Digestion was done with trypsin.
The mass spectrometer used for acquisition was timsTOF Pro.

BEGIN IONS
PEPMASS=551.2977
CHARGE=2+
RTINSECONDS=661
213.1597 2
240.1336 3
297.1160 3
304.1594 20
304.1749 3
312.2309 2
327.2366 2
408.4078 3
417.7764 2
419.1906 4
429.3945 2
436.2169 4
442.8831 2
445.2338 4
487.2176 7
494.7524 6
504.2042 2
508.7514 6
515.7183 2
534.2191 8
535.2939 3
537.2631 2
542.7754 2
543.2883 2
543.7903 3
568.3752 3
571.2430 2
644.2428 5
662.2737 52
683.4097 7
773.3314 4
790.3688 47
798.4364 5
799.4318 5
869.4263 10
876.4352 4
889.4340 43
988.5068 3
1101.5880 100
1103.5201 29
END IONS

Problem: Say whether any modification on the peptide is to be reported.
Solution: Nope.

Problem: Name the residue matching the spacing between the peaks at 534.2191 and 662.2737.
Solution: It works out to 128.0546, which fits glutamine (Q) (residue mass 128.0586).

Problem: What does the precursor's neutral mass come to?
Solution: Take the m/z, subtract 1.00728, multiply what remains by 2, and you get 1100.581 Da.

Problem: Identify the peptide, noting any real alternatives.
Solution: LVVKQDDER 99%

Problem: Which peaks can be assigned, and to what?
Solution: 304.1594 (y2+), 419.1906 (y3+), 534.2191 (y4+), 662.2737 (y5+), 790.3688 (y6+), 889.4340 (y7+), 988.5068 (y8+), 494.7524 (y8++), 213.1597 (b2+), 312.2309 (b3+), 568.3752 (b5+), 683.4097 (b6+), 798.4364 (b7+), 773.3314 (y6-NH3+), 436.2169 (y7-H2O++), 542.7754 (p-NH3++), 1101.5880 (p+), 327.2366 (internal VVK), 487.2176 (internal KQDD)

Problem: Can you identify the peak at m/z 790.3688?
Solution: m/z 790.3688 is labelled y6+, which refers to the last 6 residues (KQDDER), charge 1+.

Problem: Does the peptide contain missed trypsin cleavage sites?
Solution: Cleavage was missed after K4, for a total of 1.

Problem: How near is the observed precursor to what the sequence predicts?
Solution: Against the calculated m/z of 551.2986, the error is -1.6 ppm.

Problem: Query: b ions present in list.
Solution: b2, b3, b5, b6 and b7.